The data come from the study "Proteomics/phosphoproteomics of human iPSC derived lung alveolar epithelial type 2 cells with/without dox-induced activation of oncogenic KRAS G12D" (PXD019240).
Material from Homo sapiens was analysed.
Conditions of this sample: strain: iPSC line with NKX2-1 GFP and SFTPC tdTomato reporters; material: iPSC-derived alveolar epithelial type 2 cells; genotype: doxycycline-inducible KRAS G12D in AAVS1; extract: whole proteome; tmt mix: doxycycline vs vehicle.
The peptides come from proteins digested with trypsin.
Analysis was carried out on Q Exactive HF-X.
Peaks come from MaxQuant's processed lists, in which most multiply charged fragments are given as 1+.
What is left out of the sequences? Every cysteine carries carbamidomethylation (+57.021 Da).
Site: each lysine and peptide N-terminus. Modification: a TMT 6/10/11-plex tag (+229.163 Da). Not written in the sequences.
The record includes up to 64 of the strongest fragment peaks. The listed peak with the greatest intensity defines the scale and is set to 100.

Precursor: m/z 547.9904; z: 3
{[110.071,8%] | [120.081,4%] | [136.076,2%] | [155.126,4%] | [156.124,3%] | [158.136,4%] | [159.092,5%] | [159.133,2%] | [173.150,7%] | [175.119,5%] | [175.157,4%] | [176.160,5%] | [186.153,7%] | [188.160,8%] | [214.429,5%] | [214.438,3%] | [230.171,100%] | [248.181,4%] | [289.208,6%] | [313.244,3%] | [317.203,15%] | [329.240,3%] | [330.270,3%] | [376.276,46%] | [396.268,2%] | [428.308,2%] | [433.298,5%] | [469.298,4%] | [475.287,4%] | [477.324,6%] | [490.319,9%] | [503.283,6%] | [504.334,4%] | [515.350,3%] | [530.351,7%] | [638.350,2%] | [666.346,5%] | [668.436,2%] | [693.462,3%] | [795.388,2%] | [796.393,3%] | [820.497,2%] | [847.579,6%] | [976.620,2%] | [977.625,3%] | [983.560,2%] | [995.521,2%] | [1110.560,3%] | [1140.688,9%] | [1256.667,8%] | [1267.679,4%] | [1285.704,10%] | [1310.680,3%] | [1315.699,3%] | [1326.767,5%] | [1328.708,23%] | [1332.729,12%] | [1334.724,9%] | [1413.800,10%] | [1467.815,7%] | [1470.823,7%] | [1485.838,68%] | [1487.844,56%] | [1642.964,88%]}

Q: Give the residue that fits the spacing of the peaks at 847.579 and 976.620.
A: The difference is 129.041, which corresponds to glutamate (E), residue mass 129.043.

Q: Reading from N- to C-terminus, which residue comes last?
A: That is lysine (K).

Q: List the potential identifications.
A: SWYEKNK
Probability: 99%

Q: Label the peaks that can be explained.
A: {"376.276": "y1+ +K", "490.319": "y2+ +N", "847.579": "y3+ +K", "976.620": "y4+ +E", "317.203": "b1+ +S", "503.283": "b2+ +W", "666.346": "b3+ +Y", "795.388": "b4+ +E", "289.208": "a1+", "475.287": "a2+", "638.350": "a3+", "136.076": "imm(Y)", "159.092": "imm(W)", "230.171": "tag ion"}

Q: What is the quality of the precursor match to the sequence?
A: Computed m/z 547.9904, giving -0.1 ppm error.

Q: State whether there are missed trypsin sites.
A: 1 in total, after K5.

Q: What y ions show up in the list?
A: y1, y2, y3 and y4.